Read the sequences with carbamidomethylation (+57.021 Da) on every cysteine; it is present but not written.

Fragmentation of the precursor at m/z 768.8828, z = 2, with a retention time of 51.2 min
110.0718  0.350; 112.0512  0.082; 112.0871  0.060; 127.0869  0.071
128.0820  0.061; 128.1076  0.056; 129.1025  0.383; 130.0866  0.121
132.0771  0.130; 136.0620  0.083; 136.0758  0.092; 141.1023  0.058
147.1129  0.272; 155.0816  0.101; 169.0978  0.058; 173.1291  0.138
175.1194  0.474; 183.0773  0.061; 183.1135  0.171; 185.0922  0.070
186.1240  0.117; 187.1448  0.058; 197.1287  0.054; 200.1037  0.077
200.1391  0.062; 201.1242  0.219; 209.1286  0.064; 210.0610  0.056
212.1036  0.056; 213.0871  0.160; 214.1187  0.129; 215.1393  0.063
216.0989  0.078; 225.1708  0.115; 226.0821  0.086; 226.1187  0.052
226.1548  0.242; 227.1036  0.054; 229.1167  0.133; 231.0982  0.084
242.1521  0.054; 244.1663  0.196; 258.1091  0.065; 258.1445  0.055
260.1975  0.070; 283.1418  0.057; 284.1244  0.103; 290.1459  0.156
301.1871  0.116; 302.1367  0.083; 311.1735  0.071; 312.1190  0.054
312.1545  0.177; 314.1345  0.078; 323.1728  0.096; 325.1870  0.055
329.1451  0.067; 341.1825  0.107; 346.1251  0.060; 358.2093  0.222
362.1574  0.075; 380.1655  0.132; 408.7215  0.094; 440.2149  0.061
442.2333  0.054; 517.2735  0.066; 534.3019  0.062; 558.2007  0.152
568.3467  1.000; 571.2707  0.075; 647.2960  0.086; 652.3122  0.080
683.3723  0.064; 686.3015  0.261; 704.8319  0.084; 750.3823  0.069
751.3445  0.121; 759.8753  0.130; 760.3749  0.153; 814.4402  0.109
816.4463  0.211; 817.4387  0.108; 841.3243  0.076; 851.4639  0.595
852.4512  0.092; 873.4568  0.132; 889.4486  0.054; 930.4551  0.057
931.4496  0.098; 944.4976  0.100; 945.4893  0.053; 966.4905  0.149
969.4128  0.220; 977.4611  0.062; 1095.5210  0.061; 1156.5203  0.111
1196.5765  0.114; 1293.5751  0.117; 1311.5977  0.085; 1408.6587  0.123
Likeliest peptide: KPDTEDPADPLGGPK
Confidence in the match: 0.99
Elemental formula: C66H105N17O25
Theoretical neutral mass: 1535.7468 Da
Error: +2.8 ppm
Matched intensity: 45%
Backbone bonds with an ion: 12 of 14
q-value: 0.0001
From protein: Titin-like (CELE_F35A5.1, Q20007)
Protein's organism: Caenorhabditis elegans
Observed mass: 1535.751 Da
Order taken from the database: P7-A8, P10-L11
Peak annotations: y_6 568.35 | y_9 851.46 | y_1-H2O 129.10 | y_1 147.11 | b_6 686.30 | b_2 226.15 | y_4 358.21 | b_9 969.41 | y_2 244.17 | p-NH3^2 760.37 | PDTED internal 558.20 | y_10 966.49 | p-H2O^2 759.88 | y_14 1408.66 | y_1-NH3 130.09 | y_3 301.19 | y_12 1196.58 | b_3 341.18 | DPA internal 284.12 | b_3-H2O 323.17 | b_13^2 647.30 | y_13 1311.60 | y_14^2 704.83 | PDT internal 314.13 | b_5 571.27 | b_2-NH3 209.13 | y_7 683.37 | y_11 1095.52 | DTE internal 346.13 | GGP internal 212.10 | PLGG internal 325.19 | b_4 442.23

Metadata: Species listed for the study: Caenorhabditis elegans and Homo sapiens. Protease for the digest: trypsin. Fragment spectra were generated by HCD and measured on Q Exactive HF.